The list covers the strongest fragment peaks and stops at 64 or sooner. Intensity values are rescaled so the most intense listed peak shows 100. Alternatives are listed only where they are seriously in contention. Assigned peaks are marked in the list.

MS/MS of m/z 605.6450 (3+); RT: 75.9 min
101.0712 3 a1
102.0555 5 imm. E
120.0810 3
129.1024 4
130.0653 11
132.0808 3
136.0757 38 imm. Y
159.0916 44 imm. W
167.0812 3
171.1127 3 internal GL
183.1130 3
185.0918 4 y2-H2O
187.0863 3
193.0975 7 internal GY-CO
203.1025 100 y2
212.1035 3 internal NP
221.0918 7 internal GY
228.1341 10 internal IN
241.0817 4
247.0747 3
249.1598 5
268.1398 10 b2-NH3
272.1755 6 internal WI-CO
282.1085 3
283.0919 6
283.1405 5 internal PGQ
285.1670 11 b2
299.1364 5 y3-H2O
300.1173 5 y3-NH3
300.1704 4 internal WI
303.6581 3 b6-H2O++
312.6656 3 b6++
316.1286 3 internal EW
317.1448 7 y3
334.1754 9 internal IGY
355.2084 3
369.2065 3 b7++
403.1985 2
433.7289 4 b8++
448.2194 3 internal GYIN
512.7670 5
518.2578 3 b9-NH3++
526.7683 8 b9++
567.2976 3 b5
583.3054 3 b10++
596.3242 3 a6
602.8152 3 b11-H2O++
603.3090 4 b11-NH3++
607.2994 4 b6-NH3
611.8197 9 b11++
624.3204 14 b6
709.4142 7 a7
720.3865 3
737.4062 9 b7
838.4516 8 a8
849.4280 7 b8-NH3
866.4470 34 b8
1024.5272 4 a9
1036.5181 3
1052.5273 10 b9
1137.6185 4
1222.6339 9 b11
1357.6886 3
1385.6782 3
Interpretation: QRPGQGLEWIGYINPS, 0.99
Monoisotopic mass: 1813.9111 Da
Error: +1.1 ppm
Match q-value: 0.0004
Protein match: BerH2-scFv-hpRNase (B0AZK4)
Location: 59-74
Organism: Drosophila melanogaster
Termini: one end was not made by the enzyme

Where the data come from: The sample material stems from Drosophila melanogaster. Proteins were cut into peptides with trypsin. These are HCD spectra acquired on Q Exactive.